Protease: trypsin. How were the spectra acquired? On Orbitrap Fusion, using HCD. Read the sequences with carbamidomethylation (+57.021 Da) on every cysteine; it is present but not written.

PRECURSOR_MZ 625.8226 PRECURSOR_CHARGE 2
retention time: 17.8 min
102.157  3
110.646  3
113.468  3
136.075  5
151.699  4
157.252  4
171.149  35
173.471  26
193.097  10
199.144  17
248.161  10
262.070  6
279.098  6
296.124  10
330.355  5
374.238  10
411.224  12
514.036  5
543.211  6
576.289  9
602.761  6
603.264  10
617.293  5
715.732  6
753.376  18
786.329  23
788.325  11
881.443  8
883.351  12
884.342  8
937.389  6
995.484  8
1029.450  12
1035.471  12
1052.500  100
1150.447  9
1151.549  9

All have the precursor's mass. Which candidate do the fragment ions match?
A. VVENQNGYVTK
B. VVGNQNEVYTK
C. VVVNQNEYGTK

VVGNQNEVYTK, candidate B. Tally of matched b and y ions: 5 for A, 8 for B and 5 for C.

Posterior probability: 0.99
Ion assignments: 136.075 -> immonium Y | 171.149 -> a(2) | 199.144 -> b(2) | 248.161 -> y(2) | 411.224 -> y(3) | 576.289 -> y(10)^2+ | 753.376 -> y(6) | 881.443 -> y(7) | 995.484 -> y(8) | 1035.471 -> y(9)-17 | 1052.500 -> y(9)